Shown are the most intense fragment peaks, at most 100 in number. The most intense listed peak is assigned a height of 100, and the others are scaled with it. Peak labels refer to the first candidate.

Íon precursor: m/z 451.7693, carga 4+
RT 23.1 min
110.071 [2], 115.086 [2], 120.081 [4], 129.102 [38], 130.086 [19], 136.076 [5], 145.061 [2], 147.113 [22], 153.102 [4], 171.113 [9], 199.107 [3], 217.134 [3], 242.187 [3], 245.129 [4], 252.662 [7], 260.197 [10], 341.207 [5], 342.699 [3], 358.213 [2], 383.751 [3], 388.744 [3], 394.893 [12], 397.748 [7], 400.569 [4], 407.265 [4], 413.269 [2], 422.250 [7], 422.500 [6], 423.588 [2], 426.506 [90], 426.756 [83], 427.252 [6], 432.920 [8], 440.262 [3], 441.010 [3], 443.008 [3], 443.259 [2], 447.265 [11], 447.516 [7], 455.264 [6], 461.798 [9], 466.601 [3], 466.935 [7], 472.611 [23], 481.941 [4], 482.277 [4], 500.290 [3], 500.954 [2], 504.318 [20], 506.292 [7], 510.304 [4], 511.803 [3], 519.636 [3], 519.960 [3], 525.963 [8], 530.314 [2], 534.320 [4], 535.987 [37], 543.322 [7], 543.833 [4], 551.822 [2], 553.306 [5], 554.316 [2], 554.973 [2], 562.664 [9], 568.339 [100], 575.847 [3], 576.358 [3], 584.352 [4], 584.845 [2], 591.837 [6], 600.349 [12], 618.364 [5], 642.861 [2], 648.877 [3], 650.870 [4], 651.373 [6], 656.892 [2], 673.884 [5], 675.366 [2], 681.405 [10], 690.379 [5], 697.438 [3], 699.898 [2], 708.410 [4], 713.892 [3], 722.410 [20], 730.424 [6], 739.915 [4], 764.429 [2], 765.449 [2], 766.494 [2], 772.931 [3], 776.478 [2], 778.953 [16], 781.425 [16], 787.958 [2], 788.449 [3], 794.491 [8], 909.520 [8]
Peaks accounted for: 120.08 (immonium F), 129.10 (y1-H2O), 130.09 (y1-NH3), 136.08 (immonium Y), 147.11 (y1), 171.11 (a2), 199.11 (b2), 242.19 (y2-H2O), 252.66 (y4++), 260.20 (y2), 358.21 (internal PFL), 407.27 (y3), 426.51 (y14++++), 426.76 (y14++++ isotope), 427.25 (y10+++), 447.27 (precursor-H2O++++), 447.52 (precursor-H2O++++ isotope), 455.26 (y7++), 466.60 (b12+++), 504.32 (y4), 511.80 (y8++), 535.99 (y13+++), 553.31 (internal PGRLE), 568.34 (y14+++), 575.85 (y9++), 584.85 (b10-H2O++), 618.36 (y5), 650.87 (b11++), 651.37 (b11++ isotope), 681.41 (internal PGRLEK), 772.93 (b13++), 781.43 (y6), 909.52 (y7)
Top hit: TPGRLEKIKYNPFLK
Certainty: very high
Molecular formula: C85H138N22O21
Theoretical neutral mass: 1803.0407 Da
Mass error: +4.1 ppm
Matched intensity: 63%
Bond coverage: 12 of 14
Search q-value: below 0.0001
Residues the ladder does not order: G3-L5

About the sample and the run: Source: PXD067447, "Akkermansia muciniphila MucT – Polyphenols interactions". The biological material was derived from Akkermansia muciniphila ATCC BAA-835. Conditions of this sample: strain: MucT (ATCC BAA-835); material: cells; medium: basal medium; treatment: vehicle control; time: 21 h. Digestion: trypsin. Precursors were fragmented using HCD; instrument: Orbitrap Exploris 480.